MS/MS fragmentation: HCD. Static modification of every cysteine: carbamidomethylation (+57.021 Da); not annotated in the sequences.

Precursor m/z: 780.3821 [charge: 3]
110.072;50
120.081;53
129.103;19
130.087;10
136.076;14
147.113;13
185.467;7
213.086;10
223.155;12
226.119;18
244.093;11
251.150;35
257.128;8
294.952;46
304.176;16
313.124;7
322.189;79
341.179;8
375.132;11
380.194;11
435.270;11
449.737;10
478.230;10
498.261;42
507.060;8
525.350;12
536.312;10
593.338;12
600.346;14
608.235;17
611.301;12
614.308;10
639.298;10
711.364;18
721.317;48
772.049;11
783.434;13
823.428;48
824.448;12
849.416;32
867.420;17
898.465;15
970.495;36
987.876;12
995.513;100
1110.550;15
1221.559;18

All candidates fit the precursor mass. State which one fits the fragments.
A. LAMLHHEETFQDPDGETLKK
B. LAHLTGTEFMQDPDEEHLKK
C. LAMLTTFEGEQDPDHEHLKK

Choice B (LAHLTGTEFMQDPDEEHLKK). How many b and y ions does each candidate match? 1 for A, 14 for B and 3 for C.

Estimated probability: 99%
Ion assignments:
| m/z | ion |
|---|---|
| 147.11 | y1 |
| 525.35 | y4 |
| 783.43 | y6 |
| 898.47 | y7 |
| 449.74 | y7^2 |
| 995.51 | y8 |
| 498.26 | y8^2 |
| 1110.55 | y9 |
| 322.19 | b3 |
| 435.27 | b4 |
| 536.31 | b5 |
| 593.34 | b6 |
| 823.43 | b8 |
| 970.50 | b9 |
| 129.10 | y1-H2O |
| 130.09 | y1-NH3 |
| 1221.56 | y10-NH3 |
| 304.18 | b3-H2O |
| 213.09 | int. DP |
| 223.16 | int. HL-CO |
| 244.09 | int. QD |
| 251.15 | int. HL |
| 375.13 | int. MQD |
| 380.19 | int. EHL |
| 608.24 | int. PDEEH |
| 721.32 | int. PDEEHL |
| 110.07 | H immonium |
| 120.08 | F immonium |